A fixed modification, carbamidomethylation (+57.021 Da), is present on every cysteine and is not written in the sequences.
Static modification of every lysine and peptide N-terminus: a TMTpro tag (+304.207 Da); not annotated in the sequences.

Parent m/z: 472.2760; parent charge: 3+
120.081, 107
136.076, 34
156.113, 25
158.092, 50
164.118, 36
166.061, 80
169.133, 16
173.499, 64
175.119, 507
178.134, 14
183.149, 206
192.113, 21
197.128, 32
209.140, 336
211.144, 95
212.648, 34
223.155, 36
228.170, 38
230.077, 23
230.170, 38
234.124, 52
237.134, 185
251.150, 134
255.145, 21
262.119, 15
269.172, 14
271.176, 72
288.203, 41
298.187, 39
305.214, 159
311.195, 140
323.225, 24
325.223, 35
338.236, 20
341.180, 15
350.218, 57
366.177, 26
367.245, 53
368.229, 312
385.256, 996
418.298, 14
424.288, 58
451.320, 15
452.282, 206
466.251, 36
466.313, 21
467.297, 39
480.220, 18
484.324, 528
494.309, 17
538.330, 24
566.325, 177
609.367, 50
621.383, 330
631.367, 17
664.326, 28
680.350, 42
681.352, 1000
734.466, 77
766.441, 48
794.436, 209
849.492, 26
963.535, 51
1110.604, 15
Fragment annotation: y1 +R = 175.119; y2 +I = 288.203; y3 +P = 385.256; y4 +V = 484.324; y5 +H = 621.383; y5^2 = 311.195; y6 +I = 734.466; y7 +D = 849.492; y8 +N = 963.535; b1 +F = 452.282; b2 +N = 566.325; b3 +D = 681.352; b4 +I = 794.436; b5^2 +H = 466.251; y1-17 = 158.092; y2-17 = 271.176; y3-18 = 367.245; y3-17 = 368.229; y4-18 = 466.313; y4-17 = 467.297; b3-17 = 664.326; a1 = 424.288; a2 = 538.330; a4 = 766.441; internal VP-28 = 169.133; internal PI-28 = 183.149; internal VP = 197.128; internal HV-28 = 209.140; internal PI = 211.144; internal IH-28 = 223.155; internal ND = 230.077; internal HV = 237.134; internal IH = 251.150; internal IHV = 350.218; internal DIH = 366.177; internal NDIH = 480.220; F immonium = 120.081; cleaved tag = 305.214
Best match: FNDIHVPIR (confidence 0.99)
Elemental formula: C59[13C]7H104N16[15N]2O16; Calculated mass: 1413.8053 Da; Cleavages seen: 8 of 8; Order not shown by the fragments: none

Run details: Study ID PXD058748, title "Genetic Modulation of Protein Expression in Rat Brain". Sample: Rattus norvegicus. Proteins were proteolysed with trypsin. MS2 spectra: HCD, acquired on Orbitrap Fusion.